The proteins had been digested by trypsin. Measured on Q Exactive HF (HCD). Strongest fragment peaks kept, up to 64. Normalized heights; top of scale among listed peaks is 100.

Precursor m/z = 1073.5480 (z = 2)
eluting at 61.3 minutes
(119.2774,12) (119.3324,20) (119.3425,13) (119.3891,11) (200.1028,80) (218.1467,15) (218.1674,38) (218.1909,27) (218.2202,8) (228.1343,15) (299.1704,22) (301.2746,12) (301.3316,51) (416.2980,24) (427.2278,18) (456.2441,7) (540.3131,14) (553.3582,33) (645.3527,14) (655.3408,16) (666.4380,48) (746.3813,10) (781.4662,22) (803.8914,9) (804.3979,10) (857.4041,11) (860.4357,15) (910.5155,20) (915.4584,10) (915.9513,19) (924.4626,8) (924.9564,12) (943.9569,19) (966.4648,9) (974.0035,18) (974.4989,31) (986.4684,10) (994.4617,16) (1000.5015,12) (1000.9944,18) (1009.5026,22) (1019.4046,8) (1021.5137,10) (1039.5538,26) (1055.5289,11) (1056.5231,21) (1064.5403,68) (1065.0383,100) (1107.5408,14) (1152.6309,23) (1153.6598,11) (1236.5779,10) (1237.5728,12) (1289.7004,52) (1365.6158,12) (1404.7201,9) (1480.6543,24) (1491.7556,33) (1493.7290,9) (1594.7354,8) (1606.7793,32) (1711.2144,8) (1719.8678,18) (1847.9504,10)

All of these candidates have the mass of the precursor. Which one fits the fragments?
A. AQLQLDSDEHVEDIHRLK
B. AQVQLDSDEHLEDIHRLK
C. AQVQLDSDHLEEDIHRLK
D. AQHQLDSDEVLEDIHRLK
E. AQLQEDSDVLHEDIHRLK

Option C.

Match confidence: 99%
Ions assigned: b2 200.1028 | internal QV 228.1343 | b3 299.1704 | y3 416.2980 | b4 427.2278 | internal VQLD 456.2441 | b5 540.3131 | y4 553.3582 | y10²⁺ 645.3527 | b6 655.3408 | y5 666.4380 | y12²⁺ 746.3813 | y6 781.4662 | y13²⁺ 803.8914 | y13²⁺ 13C 804.3979 | b8 857.4041 | y14²⁺ 860.4357 | y7 910.5155 | y15-H2O²⁺ 915.4584 | y15-NH3²⁺ 915.9513 | y15²⁺ 924.4626 | y15²⁺ 13C 924.9564 | b16²⁺ 943.9569 | a9 966.4648 | y16²⁺ 974.0035 | y16²⁺ 13C 974.4989 | b9 994.4617 | b17²⁺ 1000.5015 | b17²⁺ 13C 1000.9944 | y8 1039.5538 | parent-H2O²⁺ 1064.5403 | parent-NH3²⁺ 1065.0383 | b10 1107.5408 | y9 1152.6309 | b11 1236.5779 | b11 13C 1237.5728 | y10 1289.7004 | b12 1365.6158 | y11 1404.7201 | b13 1480.6543 | y12 1491.7556 | y13 1606.7793 | y14 1719.8678 | y15 1847.9504